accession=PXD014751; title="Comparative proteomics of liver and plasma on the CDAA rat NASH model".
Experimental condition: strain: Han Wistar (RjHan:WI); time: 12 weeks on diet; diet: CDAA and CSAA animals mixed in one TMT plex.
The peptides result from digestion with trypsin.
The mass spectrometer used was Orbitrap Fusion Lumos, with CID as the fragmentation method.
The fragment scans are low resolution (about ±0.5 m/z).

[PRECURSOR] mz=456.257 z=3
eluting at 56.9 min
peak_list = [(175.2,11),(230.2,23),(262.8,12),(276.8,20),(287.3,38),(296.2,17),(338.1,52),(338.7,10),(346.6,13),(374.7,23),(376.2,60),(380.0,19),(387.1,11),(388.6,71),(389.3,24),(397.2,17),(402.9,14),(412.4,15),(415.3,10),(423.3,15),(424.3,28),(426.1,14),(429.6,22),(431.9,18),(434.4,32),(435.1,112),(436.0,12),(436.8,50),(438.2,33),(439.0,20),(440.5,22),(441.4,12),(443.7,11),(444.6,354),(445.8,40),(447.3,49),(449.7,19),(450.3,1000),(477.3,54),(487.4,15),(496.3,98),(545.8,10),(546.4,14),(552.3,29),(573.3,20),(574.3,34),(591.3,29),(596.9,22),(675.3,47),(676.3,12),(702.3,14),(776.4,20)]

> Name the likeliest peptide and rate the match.
1. (tmt)-STQETNTK(tmt), probability 0.98

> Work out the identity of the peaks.
parent-H2O+++ at 450.3 | b(7)++ at 496.3 | b(5)++ at 388.6 | y(1)+ at 376.2 | y(2)+ at 477.3 | b(6)-H2O++ at 436.8 | b(4)+ at 675.3 | b(6)++ at 445.8 | y(3)-NH3+ at 574.3 | y(3)+ at 591.3 | y(3)-H2O+ at 573.3 | b(4)+ 13C at 676.3

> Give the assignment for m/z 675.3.
The peak at m/z 675.3 belongs to b(4)+, i.e. the first 4 residues (STQE), charge 1+.